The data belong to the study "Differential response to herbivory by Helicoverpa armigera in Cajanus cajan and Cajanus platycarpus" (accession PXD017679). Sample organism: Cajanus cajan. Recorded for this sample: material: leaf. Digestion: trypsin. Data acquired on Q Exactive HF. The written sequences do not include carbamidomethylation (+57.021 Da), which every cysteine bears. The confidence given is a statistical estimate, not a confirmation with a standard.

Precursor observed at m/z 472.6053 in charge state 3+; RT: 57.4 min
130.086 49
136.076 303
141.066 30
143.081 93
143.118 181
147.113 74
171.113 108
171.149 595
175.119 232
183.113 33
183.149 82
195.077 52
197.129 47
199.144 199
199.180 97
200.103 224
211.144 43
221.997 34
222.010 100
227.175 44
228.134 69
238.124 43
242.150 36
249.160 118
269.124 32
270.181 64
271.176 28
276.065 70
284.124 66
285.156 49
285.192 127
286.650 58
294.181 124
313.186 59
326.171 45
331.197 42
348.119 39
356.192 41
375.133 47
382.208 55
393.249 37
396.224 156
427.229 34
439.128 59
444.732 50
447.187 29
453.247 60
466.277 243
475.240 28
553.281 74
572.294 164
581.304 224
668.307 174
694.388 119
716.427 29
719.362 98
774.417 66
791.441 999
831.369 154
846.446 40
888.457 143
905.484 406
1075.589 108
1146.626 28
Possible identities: {"VVAAGLNPIDYKR": "99%"}
Theoretical neutral mass: 1414.7932 Da | Matched intensity: 69% | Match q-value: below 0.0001 | Protein match: Enoyl reductase (ER) domain-containing protein (KK1_044121, A0A151QX29) | Taxon: Cajanus cajan | Residues the ladder does not order: G5-L6, Y11-K12
Marked peaks: 136.076 = immonium Y, 143.081 = internal AA, 143.118 = internal VA-CO, 171.113 = internal VA, 171.149 = a2, 175.119 = y1, 183.149 = internal PI-CO, 199.144 = b2, 200.103 = internal AAG, 211.144 = internal PI, 228.134 = internal LN, 242.150 = internal VAA, 270.181 = b3, 285.156 = internal GLN, 313.186 = internal AAGL, 326.171 = internal PID, 356.192 = internal AGLN, 382.208 = internal GLNP, 396.224 = y6++, 444.732 = y7-NH3++, 453.247 = y7++, 466.277 = y3, 581.304 = y4, 694.388 = y5, 774.417 = y6-NH3, 791.441 = y6, 888.457 = y7-NH3, 905.484 = y7, 1075.589 = y9, 1146.626 = y10